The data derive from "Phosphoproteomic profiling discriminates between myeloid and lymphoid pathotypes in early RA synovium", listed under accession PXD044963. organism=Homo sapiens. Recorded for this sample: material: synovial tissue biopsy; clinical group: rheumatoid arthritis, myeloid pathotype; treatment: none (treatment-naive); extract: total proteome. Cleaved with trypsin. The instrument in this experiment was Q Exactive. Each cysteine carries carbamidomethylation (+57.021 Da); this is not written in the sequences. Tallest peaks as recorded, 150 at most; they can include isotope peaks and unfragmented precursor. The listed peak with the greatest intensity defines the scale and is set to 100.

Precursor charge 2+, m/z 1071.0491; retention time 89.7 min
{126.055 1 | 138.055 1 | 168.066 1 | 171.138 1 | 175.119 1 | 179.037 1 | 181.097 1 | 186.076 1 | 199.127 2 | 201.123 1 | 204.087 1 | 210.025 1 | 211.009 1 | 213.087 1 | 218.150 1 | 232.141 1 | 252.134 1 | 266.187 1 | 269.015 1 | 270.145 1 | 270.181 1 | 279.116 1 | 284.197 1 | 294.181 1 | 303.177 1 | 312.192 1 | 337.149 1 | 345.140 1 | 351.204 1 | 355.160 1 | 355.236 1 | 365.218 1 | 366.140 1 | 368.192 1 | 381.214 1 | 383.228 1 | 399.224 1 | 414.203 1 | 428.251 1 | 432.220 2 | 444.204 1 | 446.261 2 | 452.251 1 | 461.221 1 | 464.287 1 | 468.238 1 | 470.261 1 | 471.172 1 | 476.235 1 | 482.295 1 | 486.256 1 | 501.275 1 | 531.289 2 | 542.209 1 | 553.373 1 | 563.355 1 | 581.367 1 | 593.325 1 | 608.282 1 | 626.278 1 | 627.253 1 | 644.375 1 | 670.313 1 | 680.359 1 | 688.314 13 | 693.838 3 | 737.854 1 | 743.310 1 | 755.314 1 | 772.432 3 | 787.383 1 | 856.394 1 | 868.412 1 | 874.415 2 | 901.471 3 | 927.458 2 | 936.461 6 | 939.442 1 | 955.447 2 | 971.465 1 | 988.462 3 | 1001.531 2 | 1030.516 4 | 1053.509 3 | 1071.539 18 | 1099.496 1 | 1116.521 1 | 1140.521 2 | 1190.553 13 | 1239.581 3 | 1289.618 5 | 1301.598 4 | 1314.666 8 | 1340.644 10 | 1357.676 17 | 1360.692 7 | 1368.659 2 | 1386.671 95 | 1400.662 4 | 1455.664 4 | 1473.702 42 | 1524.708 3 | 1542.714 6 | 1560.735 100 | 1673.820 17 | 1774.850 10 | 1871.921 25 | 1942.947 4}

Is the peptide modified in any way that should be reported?
Yes. What should be reported: deamidation on Q12.

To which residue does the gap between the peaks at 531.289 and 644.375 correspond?
That is a gap of 113.086, so it matches leucine or isoleucine (L/I) (residue mass 113.084).

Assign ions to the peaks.
175.119 y1+
201.123 int IS
232.141 y2+
252.134 int APT-H2O
270.145 int APT
270.181 b3+
294.181 int PTI-H2O
303.177 y3+
312.192 int PTI
383.228 int APTI
399.224 int PTIS
432.220 y4+
470.261 int EQLV
486.256 int PTISS
531.289 y5+
553.373 a6+
563.355 b6-H2O+
581.367 b6+
644.375 y6+
693.838 y12++
772.432 y7+
901.471 y8+
927.458 y17-H2O++
936.461 y17++
1030.516 y9+
1190.553 y10+
1289.618 y11+
1368.659 y12-H2O+
1386.671 y12+
1473.702 y13+
1542.714 y14-H2O+
1560.735 y14+
1673.820 y15+
1774.850 y16+
1871.921 y17+
1942.947 y18+

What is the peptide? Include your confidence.
VVAPTISSPVCQ(deam)EQLVEAGR (99%)